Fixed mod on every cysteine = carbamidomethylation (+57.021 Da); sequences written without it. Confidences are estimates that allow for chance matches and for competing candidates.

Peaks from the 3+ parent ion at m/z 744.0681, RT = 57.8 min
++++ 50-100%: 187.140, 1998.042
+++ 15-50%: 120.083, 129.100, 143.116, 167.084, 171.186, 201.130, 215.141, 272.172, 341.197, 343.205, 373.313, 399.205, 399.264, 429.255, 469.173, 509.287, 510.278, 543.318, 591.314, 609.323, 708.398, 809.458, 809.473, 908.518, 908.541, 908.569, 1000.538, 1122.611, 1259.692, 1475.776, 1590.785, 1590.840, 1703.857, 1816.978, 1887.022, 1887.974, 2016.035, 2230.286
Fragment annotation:
272.172: y2 +PR
510.278: y4 +TH
809.458: y7 +TVV
908.541: y8 +V
1122.611: y10 +DV
1259.692: y11 +H
1475.776: y13 +SE
1590.785: y14 +D
1703.857: y15 +L
1816.978: y16 +L
1887.974: y17 +A
2016.035: y18 +Q
215.141: b2 +TL
1998.042: y18-H2O
First choice: TLQALLDSEHDVVTVVTHPR
Reliability: 0.99
Calculated mass: 2229.1753 Da
Share of listed intensity explained: 35%
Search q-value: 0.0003
Taxon: Streptomyces globisporus

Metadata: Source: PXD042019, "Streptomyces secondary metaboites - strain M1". organism=Streptomyces globisporus. Sample conditions: strain: M1 (rhizosphere isolate); material: mycelium (intracellular proteins); time: 3 days; extract: tryptic/Lys-C peptides of TCA-precipitated protein. The digesting enzyme was trypsin. Data acquired on TripleTOF 5600.